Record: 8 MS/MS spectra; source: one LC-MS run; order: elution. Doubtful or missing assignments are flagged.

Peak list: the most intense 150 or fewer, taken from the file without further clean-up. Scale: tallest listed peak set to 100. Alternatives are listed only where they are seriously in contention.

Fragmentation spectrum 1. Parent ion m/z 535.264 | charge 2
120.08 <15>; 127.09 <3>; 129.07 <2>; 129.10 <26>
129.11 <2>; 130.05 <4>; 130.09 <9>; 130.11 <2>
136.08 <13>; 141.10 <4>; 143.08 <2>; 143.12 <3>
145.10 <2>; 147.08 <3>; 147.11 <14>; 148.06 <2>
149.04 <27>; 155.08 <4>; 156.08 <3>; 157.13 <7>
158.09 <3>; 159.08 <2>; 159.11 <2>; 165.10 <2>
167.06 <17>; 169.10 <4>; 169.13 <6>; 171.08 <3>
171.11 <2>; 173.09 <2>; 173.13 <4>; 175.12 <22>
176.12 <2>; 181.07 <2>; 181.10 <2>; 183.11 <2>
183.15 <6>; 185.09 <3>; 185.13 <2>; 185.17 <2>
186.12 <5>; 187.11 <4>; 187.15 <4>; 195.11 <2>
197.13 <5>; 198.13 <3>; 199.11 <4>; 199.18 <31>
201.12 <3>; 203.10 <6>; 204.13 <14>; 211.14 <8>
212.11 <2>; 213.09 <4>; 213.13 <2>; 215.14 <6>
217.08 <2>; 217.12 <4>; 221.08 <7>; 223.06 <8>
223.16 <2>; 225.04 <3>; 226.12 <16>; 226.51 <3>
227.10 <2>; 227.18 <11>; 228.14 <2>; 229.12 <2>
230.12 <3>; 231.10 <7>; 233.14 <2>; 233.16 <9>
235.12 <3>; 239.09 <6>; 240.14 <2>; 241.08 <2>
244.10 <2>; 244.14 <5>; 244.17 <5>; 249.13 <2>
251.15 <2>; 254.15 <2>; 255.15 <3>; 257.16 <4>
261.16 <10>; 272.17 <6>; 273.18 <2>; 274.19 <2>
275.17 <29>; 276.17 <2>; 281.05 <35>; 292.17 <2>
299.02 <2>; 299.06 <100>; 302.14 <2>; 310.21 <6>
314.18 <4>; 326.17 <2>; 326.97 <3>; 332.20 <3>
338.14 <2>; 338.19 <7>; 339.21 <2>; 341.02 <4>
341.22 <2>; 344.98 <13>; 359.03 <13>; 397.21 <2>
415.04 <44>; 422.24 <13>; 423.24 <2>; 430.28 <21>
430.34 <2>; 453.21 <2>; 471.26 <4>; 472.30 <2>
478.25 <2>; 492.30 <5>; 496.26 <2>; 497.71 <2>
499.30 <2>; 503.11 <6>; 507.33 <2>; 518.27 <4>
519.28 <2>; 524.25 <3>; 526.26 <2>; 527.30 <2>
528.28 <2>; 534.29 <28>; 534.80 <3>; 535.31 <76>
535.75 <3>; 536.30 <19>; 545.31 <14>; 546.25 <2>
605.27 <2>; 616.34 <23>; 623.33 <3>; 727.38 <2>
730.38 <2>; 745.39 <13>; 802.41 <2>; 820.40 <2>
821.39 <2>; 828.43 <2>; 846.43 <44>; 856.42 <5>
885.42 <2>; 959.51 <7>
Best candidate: ALNM(ox)VADYR isolated at M+1 [outside chance, 30%]
Measured neutral mass: 1068.513 Da (M+1 peak)
Interpreted peaks: immonium R at 129.11, immonium Y at 136.08, a2 at 157.13, y1-17 at 158.09, y1 at 175.12, y1+i at 176.12, b2 at 185.13, y2 at 338.19, y3 at 453.21, y4 at 524.25, precursor-17^2 at 526.26, y5 at 623.33, y7-64 at 820.40

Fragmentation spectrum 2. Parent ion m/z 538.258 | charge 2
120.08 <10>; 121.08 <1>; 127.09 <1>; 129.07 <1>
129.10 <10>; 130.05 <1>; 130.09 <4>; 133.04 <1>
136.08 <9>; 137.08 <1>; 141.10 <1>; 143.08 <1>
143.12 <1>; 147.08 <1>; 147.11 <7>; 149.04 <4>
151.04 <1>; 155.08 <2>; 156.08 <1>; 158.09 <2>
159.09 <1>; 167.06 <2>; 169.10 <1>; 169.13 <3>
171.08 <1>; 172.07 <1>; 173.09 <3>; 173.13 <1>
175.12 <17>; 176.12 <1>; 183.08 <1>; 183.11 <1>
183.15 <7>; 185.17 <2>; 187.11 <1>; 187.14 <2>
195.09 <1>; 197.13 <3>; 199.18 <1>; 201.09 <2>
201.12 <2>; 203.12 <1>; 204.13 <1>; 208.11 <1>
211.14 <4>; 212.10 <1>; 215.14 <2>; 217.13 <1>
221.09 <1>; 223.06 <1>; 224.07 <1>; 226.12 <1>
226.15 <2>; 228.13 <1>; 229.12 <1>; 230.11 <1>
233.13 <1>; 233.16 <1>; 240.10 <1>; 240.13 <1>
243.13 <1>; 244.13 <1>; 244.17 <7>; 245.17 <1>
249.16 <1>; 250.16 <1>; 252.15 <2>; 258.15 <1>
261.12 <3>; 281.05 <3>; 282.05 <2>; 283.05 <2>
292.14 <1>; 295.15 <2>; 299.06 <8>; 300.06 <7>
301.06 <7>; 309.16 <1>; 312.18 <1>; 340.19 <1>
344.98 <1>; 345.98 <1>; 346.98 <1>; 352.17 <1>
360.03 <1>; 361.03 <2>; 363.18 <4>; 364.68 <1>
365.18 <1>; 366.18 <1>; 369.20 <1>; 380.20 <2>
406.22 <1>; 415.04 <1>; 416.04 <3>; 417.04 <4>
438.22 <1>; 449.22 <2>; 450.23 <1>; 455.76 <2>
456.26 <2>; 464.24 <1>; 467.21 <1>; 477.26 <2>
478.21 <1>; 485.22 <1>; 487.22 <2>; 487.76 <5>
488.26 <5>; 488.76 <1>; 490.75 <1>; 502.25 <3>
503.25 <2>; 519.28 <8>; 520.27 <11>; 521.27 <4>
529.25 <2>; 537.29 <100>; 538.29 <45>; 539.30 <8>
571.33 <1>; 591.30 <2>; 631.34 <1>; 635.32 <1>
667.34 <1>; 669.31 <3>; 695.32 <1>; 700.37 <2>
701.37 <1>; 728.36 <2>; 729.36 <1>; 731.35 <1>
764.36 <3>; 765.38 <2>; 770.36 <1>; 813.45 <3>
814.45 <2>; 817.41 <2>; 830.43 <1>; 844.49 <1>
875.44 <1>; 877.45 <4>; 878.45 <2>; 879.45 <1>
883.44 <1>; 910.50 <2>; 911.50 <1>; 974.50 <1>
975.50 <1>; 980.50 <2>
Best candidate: EAFHLDSEK [favoured, 75%]
Measured neutral mass: 1074.501 Da
Interpreted peaks: immonium F at 120.08, immonium F+i at 121.08, y1-18 at 129.10, y1-17 at 130.09, y1 at 147.11, a2 at 173.09, b2-18 at 183.08, b2 at 201.09, y2-18 at 258.15, y6^2 at 364.68, y6^2+i at 365.18, y7^2 at 438.22, b4-18 at 467.21, y4 at 478.21, b4 at 485.22, precursor-18^2 at 529.25, y5 at 591.30, b6-18 at 695.32, y6 at 728.36, y7 at 875.44

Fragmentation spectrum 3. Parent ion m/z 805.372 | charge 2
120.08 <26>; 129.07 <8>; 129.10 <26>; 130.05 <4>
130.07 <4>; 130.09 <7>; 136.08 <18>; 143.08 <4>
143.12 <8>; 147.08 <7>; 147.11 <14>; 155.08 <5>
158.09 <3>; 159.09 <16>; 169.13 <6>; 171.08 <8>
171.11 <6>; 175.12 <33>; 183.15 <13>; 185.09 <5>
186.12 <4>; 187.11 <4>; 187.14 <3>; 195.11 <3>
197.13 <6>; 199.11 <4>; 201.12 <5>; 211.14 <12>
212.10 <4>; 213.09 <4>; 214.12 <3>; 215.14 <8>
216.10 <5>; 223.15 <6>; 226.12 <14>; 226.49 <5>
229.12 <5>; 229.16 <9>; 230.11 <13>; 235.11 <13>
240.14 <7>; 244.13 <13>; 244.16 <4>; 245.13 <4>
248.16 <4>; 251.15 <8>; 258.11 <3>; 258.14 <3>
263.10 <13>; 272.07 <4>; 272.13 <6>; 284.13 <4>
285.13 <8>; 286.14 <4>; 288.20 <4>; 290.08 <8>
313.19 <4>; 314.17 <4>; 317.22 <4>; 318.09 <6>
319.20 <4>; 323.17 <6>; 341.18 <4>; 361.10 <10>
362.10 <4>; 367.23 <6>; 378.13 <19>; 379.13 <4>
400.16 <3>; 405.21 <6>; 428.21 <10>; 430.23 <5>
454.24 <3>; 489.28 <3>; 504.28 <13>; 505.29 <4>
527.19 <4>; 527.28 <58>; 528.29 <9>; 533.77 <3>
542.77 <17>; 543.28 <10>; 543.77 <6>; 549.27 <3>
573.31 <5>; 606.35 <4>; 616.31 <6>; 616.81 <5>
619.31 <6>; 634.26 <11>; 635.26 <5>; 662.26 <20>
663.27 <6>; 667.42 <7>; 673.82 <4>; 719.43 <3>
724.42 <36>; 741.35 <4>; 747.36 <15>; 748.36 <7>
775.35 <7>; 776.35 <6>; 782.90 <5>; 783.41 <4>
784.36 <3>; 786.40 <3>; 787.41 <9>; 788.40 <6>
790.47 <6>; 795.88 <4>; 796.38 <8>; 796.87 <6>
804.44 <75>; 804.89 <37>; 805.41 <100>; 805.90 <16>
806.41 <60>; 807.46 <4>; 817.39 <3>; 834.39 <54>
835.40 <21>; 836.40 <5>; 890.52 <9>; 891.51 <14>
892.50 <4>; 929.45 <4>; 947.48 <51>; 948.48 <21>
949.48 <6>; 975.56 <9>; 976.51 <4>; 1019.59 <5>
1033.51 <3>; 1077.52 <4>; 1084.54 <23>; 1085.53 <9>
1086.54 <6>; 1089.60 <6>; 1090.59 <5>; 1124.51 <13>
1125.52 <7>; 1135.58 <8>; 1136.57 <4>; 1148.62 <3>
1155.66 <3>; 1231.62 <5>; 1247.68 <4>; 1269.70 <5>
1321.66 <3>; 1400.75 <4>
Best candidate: DFN(deam)FHLSQDVTER isolated at M+1 [probable, 90%]
Modifications: deamidation on N3 | Molecular formula: C70H101N19O25 | From protein: Mannan polymerase II complex ANP1 subunit (SEUCBS140593_000484, A0ABP0AQ48) | Location: 195-207 | Measured neutral mass: 1608.729 Da (M+1 peak)
Interpreted peaks: immonium F at 120.08, y1-17 at 158.09, y1 at 175.12, a2 at 235.11, b2 at 263.10, b3-17 at 361.10, b3-17+i at 362.10, b3 at 378.13, b3+i at 379.13, int N(deam)FH at 400.16, y3 at 405.21, y4 at 504.28, y4+i at 505.29, y9-18^2 at 533.77, y9^2 at 542.77, y9^2+i at 543.28, y9^2+2i at 543.77, y10^2 at 616.31, y10^2+i at 616.81, y5 at 619.31, b5 at 662.26, b5+i at 663.27, y11^2 at 673.82, y6 at 747.36, y6+i at 748.36, b6 at 775.35, b6+i at 776.35, y7 at 834.39, y7+i at 835.40, y7+2i at 836.40, y8 at 947.48, y8+i at 948.48, y8+2i at 949.48, y9 at 1084.54, y10 at 1231.62

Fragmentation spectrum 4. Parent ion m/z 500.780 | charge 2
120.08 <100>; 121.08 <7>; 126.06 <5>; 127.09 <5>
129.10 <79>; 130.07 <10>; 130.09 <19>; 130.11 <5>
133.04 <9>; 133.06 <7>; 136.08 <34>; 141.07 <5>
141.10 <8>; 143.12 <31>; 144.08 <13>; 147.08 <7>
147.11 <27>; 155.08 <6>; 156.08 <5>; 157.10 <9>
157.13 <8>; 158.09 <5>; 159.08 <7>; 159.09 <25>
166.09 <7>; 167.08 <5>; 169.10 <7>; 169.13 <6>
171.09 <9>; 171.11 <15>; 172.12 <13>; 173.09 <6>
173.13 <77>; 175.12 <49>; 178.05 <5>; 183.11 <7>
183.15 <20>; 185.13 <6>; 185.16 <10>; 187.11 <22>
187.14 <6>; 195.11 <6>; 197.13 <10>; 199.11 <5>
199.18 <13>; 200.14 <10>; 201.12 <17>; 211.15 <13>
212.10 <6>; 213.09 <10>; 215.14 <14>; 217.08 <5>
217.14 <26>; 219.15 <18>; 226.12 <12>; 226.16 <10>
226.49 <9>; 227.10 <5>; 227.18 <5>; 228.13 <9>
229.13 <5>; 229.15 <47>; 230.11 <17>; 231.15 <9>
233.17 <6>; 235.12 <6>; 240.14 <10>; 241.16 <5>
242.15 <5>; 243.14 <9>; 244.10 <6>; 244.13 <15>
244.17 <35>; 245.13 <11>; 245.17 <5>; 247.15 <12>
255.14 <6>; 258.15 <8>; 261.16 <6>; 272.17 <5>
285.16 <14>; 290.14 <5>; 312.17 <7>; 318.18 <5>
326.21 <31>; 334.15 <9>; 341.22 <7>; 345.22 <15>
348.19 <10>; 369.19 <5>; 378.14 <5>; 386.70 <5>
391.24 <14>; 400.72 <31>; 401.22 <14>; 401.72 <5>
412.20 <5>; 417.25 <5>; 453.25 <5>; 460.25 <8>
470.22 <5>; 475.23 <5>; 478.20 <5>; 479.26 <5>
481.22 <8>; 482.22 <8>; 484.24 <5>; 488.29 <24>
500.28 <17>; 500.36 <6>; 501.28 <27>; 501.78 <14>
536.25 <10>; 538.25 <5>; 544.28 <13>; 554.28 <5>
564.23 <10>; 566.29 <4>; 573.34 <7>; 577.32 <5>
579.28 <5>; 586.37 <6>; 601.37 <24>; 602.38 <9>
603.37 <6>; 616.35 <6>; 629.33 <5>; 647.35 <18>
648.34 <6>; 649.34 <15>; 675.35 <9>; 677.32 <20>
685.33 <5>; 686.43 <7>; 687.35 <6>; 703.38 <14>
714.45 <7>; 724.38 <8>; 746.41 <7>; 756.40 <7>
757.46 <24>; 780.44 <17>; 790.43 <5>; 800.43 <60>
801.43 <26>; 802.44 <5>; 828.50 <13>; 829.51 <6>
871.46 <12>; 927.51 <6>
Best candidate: KFFWFPK isolated at M+1 [favoured, 70%]
Measured neutral mass: 999.545 Da (M+1 peak)
Interpreted peaks: immonium F at 120.08, immonium F+i at 121.08, y1-18 at 129.10, y1-17 at 130.09, y1-18+i at 130.11, y1 at 147.11, immonium W at 159.09, y2-18 at 226.16, y2 at 244.17, y3 at 391.24, precursor^2 at 500.28, y4 at 577.32, y5 at 724.38, b5 at 756.40, y6 at 871.46

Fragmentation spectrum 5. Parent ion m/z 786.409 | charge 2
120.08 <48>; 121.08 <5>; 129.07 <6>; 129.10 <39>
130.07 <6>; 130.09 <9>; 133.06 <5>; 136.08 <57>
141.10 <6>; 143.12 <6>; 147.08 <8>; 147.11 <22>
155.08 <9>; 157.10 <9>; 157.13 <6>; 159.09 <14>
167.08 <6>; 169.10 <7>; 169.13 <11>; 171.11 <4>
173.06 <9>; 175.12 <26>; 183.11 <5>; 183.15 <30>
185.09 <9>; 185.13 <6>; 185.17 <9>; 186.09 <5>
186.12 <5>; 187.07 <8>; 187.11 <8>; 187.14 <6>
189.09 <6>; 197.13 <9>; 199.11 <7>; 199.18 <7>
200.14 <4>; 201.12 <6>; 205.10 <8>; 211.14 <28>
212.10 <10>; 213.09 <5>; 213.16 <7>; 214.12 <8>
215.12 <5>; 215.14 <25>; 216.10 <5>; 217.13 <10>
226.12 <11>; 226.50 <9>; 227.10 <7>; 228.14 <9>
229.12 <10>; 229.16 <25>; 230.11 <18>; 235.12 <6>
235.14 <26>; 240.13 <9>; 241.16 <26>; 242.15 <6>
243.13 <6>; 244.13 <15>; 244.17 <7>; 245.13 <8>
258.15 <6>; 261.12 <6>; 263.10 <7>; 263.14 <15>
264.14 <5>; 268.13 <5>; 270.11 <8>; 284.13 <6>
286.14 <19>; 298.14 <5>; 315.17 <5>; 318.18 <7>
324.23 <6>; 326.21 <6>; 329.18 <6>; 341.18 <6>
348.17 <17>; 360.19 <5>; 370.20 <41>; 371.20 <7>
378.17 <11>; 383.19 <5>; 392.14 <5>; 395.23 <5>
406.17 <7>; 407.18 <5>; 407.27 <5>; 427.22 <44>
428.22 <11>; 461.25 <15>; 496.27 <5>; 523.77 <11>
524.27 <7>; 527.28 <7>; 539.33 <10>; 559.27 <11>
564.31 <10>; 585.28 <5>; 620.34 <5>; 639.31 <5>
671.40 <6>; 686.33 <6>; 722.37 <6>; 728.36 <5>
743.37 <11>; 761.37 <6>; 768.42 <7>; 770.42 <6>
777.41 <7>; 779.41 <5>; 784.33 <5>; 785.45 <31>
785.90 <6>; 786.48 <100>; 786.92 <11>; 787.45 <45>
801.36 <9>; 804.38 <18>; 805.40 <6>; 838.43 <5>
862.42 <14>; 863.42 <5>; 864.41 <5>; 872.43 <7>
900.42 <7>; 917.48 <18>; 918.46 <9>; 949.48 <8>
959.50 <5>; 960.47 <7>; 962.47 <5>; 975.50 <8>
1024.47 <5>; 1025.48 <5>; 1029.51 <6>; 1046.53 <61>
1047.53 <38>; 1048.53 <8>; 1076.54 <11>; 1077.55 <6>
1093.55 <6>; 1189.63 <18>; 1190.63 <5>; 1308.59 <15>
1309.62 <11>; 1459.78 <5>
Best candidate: (carb)-EPLLTLTTTPEGEK [uncertain, 40%]
Measured neutral mass: 1570.803 Da
Interpreted peaks: y1-18 at 129.10, y1-17 at 130.09, y1 at 147.11, b1 at 173.06, y2-18 at 258.15, b2 at 270.11, y3-18 at 315.17, b4 at 496.27, y5 at 559.27, y7 at 761.37, precursor-18^2 at 777.41, y8 at 862.42, y8+i at 863.42, y9 at 975.50, y10 at 1076.54, y10+i at 1077.55, y11 at 1189.63, y11+i at 1190.63

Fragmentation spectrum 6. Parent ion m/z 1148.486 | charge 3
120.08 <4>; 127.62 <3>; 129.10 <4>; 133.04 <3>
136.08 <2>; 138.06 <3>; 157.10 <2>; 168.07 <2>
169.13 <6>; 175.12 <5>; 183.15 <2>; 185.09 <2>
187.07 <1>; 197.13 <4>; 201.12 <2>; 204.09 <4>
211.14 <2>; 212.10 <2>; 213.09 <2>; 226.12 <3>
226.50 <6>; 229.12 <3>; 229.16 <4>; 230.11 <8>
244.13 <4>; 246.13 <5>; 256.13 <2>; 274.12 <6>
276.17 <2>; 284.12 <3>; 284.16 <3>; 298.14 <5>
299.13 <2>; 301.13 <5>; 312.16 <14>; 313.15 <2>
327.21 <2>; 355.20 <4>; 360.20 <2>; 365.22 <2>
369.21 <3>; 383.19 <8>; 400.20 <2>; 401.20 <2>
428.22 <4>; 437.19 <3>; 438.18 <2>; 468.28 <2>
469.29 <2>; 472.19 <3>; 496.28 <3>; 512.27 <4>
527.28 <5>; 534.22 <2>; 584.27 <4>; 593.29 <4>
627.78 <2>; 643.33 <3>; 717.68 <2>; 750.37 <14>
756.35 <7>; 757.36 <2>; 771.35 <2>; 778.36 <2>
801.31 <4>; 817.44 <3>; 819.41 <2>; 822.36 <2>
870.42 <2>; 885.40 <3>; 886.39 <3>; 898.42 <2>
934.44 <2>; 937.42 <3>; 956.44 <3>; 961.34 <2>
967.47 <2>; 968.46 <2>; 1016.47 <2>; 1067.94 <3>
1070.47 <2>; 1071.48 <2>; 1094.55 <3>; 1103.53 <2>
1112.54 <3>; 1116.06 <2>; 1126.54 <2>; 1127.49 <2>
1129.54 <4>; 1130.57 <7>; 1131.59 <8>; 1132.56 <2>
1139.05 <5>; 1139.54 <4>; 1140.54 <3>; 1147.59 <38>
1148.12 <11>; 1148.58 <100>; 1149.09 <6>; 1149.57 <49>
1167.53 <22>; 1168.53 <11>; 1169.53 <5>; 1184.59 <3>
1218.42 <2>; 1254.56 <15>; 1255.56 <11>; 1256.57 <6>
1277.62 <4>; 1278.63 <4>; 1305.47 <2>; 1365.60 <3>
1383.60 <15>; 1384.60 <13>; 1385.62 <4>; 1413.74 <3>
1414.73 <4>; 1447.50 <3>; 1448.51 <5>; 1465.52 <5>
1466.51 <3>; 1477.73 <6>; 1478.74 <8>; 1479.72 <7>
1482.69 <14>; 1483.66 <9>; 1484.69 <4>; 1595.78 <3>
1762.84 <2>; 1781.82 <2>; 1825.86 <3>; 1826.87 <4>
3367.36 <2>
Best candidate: C(cam)IYC(cam)GFC(cam)QESC(cam)PVDAIVESPNAEYSTETR isolated at M+1 [secure, 99%]
Modifications: carbamidomethylation on C1, carbamidomethylation on C4, carbamidomethylation on C7 and carbamidomethylation on C11 | Molecular formula: C143H216N38O53S4 | Measured neutral mass: 3442.436 Da (M+1 peak)
Interpreted peaks: immonium F at 120.08, a1 at 133.04, immonium Y at 136.08, y1 at 175.12, a2 at 246.13, b2 at 274.12, y2 at 276.17, int PVD at 312.16, b3 at 437.19, int PVDAI at 496.28, y10^2 at 584.27, y5 at 593.29, y11^2 at 627.78, y6 at 756.35, b6 at 801.31, y7 at 885.40, y8 at 956.44, b7 at 961.34, y9 at 1070.47, y9+i at 1071.48, y10 at 1167.53, b9 at 1218.42, y11 at 1254.56, y11+i at 1255.56, b10 at 1305.47, y12-18 at 1365.60, y12 at 1383.60, y12+i at 1384.60, b11-18 at 1447.50, b11-18+i at 1448.51, b11 at 1465.52, y13 at 1482.69, y14 at 1595.78, y16 at 1781.82

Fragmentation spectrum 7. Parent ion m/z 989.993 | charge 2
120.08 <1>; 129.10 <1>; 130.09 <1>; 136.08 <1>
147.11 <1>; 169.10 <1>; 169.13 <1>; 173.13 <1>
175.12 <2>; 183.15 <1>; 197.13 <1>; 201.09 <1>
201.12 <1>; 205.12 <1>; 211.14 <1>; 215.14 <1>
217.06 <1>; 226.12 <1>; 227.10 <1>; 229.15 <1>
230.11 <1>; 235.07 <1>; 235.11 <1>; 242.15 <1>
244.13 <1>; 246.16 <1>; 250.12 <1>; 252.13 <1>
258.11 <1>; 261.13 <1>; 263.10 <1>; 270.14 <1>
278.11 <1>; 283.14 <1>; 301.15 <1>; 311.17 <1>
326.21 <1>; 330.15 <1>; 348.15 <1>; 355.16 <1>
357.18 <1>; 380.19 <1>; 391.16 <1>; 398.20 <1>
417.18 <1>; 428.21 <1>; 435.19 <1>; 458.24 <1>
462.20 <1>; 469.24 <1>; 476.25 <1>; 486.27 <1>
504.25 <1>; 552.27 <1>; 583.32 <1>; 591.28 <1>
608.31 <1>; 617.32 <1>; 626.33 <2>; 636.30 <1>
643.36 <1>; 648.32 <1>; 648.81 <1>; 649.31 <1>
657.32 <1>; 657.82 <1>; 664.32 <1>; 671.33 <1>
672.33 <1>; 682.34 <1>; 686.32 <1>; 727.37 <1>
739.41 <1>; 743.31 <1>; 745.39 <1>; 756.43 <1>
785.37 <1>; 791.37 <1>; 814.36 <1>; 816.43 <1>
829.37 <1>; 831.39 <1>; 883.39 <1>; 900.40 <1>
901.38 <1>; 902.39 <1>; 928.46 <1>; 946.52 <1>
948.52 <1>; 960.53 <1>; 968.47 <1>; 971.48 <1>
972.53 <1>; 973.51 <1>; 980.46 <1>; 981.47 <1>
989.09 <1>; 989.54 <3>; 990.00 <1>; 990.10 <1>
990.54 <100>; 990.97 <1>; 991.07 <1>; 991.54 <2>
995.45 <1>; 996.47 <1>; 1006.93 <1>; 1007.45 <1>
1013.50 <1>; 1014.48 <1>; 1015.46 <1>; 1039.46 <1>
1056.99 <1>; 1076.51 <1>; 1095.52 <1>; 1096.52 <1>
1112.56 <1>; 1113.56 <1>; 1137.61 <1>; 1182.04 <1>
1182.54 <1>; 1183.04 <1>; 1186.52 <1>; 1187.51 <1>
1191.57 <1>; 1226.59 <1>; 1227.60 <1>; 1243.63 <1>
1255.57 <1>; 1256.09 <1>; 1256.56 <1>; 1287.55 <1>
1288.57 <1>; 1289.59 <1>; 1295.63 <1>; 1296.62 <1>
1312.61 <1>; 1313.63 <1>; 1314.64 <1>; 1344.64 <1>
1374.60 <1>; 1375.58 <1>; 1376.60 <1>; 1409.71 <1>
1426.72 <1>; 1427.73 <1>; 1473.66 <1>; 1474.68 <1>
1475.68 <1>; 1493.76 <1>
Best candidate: ALKENDNDIVNSIM(ox)SLSV isolated at M+1 [favoured, 80%]
Measured neutral mass: 1977.971 Da (M+1 peak)
Interpreted peaks: y2 at 205.12, y5 at 552.27, b12-18^2 at 648.32, b12-17^2 at 648.81, b12-17^2+i at 649.31, b12^2 at 657.32, b12^2+i at 657.82, b6 at 671.33, b6+i at 672.33, b7 at 785.37, b8-17 at 883.39, b8 at 900.40, b9-17 at 996.47, b9 at 1013.50, b10-17 at 1095.52, b10-17+i at 1096.52, b10 at 1112.56, b10+i at 1113.56, b11 at 1226.59, b11+i at 1227.60, b12-18 at 1295.63, b12-17 at 1296.62, b12 at 1313.63, b13-17 at 1409.71, b13 at 1426.72, b13+i at 1427.73

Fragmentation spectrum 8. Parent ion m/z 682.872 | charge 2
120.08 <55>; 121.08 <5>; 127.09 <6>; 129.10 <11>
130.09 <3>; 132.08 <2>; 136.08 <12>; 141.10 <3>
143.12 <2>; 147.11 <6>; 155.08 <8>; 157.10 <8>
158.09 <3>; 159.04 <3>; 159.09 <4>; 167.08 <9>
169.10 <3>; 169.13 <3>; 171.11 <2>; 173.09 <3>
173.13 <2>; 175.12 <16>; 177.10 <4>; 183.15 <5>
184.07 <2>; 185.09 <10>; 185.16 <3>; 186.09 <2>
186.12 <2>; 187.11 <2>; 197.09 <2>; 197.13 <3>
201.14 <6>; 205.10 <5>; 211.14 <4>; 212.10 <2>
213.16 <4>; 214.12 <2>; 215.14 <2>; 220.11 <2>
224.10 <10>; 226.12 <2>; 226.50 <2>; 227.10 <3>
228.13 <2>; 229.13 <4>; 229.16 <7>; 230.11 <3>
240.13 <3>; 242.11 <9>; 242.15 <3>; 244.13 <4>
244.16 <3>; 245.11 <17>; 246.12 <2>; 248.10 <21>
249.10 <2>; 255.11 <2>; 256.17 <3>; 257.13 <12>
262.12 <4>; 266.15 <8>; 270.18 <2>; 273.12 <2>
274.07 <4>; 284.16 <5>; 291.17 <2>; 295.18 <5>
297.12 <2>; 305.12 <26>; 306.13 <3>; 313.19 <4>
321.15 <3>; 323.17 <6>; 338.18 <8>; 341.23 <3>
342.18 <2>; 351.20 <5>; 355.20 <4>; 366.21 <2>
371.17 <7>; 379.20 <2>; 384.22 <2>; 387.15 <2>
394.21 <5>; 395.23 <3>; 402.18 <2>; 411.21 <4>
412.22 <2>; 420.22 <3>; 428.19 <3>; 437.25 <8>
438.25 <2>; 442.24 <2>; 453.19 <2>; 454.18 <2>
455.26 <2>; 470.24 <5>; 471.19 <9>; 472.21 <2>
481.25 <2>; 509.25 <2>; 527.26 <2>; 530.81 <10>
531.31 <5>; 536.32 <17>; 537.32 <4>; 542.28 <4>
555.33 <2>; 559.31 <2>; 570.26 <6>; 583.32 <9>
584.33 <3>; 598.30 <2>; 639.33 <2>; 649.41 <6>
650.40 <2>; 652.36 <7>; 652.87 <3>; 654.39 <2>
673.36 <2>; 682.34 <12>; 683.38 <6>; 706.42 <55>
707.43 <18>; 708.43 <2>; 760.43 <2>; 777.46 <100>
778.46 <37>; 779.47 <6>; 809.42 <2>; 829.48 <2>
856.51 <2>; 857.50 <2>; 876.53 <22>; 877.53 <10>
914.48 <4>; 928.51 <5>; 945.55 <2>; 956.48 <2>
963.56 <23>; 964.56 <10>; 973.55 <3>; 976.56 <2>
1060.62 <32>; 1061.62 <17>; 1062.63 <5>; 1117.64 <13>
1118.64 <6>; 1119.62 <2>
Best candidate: (carb)-GFGPSVAGIVVYR [probable, 85%]
Modifications: carbamylation on the N-terminus | Molecular formula: C63H97N17O17 | Measured neutral mass: 1363.729 Da
Interpreted peaks: immonium F at 120.08, immonium F+i at 121.08, int GP-28 at 127.09, immonium Y at 136.08, int VA-28 at 143.12, int GP at 155.08, int PS-28 at 157.10, y1-17 at 158.09, int PS-18 at 167.08, int SV-18 at 169.10, int VA at 171.11, y1 at 175.12, int FG-28 at 177.10, int PS at 185.09, int IV-28 at 185.16, int SV at 187.11, int FG at 205.10, int IV at 213.16, a2 at 220.11, int GPS-18 at 224.10, int VAG at 228.13, int GPS at 242.11, int AGI at 242.15, b2 at 248.10, b2+i at 249.10, int PSV-18 at 266.15, int GIV at 270.18, int PSV at 284.16, b3 at 305.12, b3+i at 306.13, y2-17 at 321.15, y2 at 338.18, int PSVA at 355.20, b4 at 402.18, int PSVAG at 412.22, y3-17 at 420.22, y3 at 437.25, y3+i at 438.25, b5-18 at 471.19, y10^2 at 530.81, y10^2+i at 531.31, y4 at 536.32, y4+i at 537.32, b6-18 at 570.26, y5 at 649.41, y6 at 706.42, y6+i at 707.43, y6+2i at 708.43, y7-17 at 760.43, y7 at 777.46, y7+i at 778.46, y7+2i at 779.47, y8 at 876.53, y8+i at 877.53, y9-18 at 945.55, y9 at 963.56, y9+i at 964.56, y10 at 1060.62, y10+i at 1061.62, y10+2i at 1062.63, y11 at 1117.64, y11+i at 1118.64

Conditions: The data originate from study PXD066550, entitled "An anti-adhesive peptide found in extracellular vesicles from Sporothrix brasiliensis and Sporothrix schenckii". The material is from Sporothrix sp. Extracellular vesicles were isolated from two sporotrichosis agents, Sporothrix brasiliensis and Sporothrix schenckii, grown on solid medium, and their protein cargo was characterised by label-free proteomics to find shared and species-specific components. Three biological replicates per species were run, mostly in technical duplicate. enzyme=trypsin. Instrument = Orbitrap Exploris 480; fragmentation = HCD.